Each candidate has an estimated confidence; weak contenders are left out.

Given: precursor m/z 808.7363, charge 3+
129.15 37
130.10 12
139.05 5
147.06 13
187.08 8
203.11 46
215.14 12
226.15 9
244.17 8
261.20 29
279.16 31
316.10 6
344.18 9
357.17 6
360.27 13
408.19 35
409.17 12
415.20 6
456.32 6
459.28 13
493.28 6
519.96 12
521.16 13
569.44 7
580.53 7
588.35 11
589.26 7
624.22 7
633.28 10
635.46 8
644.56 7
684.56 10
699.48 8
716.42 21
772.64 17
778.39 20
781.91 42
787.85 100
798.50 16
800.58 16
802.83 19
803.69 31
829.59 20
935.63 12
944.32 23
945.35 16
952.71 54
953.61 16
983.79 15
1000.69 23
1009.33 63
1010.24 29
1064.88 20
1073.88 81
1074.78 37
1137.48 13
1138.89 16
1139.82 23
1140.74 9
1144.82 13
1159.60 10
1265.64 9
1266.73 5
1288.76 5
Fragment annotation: y_1+ +K = 147.06 | y_2+ +N = 261.20 | y_3+ +V = 360.27 | y_4+ +V = 459.28 | y_5+ +E = 588.35 | y_7+ +LK = 829.59 | y_7++ = 415.20 | y_10+ +TND = 1159.60 | y_10++ = 580.53 | y_11++ +Q = 644.56 | y_16++ = 952.71 | y_17++ +I = 1009.33 | y_18++ +E = 1073.88 | b_2+ +M[Oxidation]M = 279.16 | b_3+ +E = 408.19 | b_4+ +I = 521.16 | b_8++ = 519.96 | b_9+ +V = 1137.48 | b_9++ = 569.44 | b_10+ +Q = 1265.64 | b_10++ = 633.28 | b_13++ +TND = 798.50 | b_16++ +LKE = 983.79 | b_19++ +VVN = 1139.82 | y_1-H2O+ = 129.15 | y_2-NH3+ = 244.17 | y_6-NH3+ = 699.48 | a_4+ = 493.28 | prec-H2O+++ = 802.83 | b_3+ isotope = 409.17 | b_10+ isotope = 1266.73
Ranked matches: {"M[Oxidation]MEIMTREVQTNDLKEVVNK": "low", "MM[Oxidation]EIMTREVQTNDLKEVVNK": "low"}
Same sequence; the site is what is uncertain.
Protein: Small ribosomal subunit protein eS1 (RPS3A, P61247)
Species: Homo sapiens

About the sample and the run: The sample material stems from Homo sapiens. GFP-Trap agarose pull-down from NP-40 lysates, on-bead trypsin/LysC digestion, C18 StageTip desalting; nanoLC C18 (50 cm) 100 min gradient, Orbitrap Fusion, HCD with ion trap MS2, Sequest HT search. Sample conditions: strain: HEK293T; material: cells; extract: GFP-Trap immunoprecipitate, on-bead tryptic digest. Protease: trypsin. Spectra were acquired by HCD fragmentation; the instrument was Orbitrap Fusion. The fragment scans are low resolution (about ±0.5 m/z).